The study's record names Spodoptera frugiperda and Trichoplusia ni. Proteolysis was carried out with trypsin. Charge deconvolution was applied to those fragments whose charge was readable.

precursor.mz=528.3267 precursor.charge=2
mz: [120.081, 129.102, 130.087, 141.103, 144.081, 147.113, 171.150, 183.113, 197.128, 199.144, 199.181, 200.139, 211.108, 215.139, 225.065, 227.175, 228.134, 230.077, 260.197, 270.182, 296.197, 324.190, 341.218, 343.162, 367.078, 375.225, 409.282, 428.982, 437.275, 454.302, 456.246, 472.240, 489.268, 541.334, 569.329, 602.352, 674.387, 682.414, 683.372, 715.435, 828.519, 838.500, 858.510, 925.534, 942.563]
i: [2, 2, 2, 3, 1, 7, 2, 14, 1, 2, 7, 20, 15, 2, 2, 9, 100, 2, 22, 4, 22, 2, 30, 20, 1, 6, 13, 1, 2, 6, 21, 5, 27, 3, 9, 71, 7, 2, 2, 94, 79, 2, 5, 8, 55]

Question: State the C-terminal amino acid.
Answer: It is lysine (K).

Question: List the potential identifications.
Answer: {"INILINDIK": "firm, 99%"}

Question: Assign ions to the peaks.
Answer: y1-H2O = 129.102; y1-NH3 = 130.087; y1 = 147.113; internal-IL-CO = 199.181; a2 = 200.139; b2-NH3 = 211.108; internal-IL = 227.175; b2 = 228.134; internal-ND = 230.077; y2 = 260.197; b3-NH3 = 324.190; b3 = 341.218; internal-IND = 343.162; y3 = 375.225; b4-NH3 = 437.275; b4 = 454.302; internal-LIND = 456.246; y4-NH3 = 472.240; y4 = 489.268; y5 = 602.352; y6 = 715.435; y7 = 828.519; y8-NH3 = 925.534; y8 = 942.563

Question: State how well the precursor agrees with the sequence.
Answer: Error +0.2 ppm vs. calculated m/z 528.3266.

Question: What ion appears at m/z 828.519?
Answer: m/z 828.519, ion y7, the last 7 residues (ILINDIK), charge 1+.

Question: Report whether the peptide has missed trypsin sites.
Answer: None.

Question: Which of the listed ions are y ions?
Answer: y1, y2, y3, y4, y5, y6, y7 and y8.